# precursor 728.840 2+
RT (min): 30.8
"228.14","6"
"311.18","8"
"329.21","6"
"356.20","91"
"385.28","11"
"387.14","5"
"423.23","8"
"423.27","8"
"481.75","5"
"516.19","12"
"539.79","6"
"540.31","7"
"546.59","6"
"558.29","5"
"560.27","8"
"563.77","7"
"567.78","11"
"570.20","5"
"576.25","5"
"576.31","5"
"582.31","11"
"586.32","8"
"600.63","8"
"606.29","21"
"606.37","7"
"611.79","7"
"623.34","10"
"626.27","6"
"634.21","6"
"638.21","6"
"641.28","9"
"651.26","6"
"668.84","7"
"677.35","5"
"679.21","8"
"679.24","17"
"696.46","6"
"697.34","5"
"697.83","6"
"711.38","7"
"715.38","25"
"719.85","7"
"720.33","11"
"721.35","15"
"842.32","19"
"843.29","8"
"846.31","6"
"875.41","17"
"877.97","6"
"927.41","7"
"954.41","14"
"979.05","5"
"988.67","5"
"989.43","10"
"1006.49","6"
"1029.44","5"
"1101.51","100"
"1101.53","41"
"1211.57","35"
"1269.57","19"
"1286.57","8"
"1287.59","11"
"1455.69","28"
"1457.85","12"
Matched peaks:
b(2) 228.14
b(3) 356.20
y(3) 423.27
PEC(+57.02)E internal 516.19
y(4) 586.32
y(9)-H2O++ 606.29
y(5) 715.38
prec-H2O++ 719.85
prec-NH3++ 720.33
PEC(+57.02)EYY internal 842.32
y(6) 875.41
y(8) 1101.51
y(9)-H2O 1211.57
y(10)-NH3 1269.57
y(10) 1286.57
Peptide call: (+57.02)-IGQPEC(+57.02)EYYLK
P(correct): 90%
Not ruled out: none in contention
Modified residues: carbamidomethylation on the N-terminus and carbamidomethylation on C6; Formula: C65H97N15O21S; Monoisotopic mass: 1455.6704 Da; Explained intensity: 48%; Bonds covered: 7 of 10; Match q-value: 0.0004; Species: Arabidopsis thaliana; Precursor neutral mass: 1455.665 Da

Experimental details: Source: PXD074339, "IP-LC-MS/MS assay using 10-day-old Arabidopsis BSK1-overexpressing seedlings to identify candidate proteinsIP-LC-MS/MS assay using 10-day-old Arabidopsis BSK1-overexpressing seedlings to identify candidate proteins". Sample species: Arabidopsis thaliana. Experimental condition: material: seedlings; time: 10 days; extract: anti-GFP immunoprecipitation. Peptides were produced with trypsin as the protease. Fragmentation by CID; spectra measured on timsTOF Pro.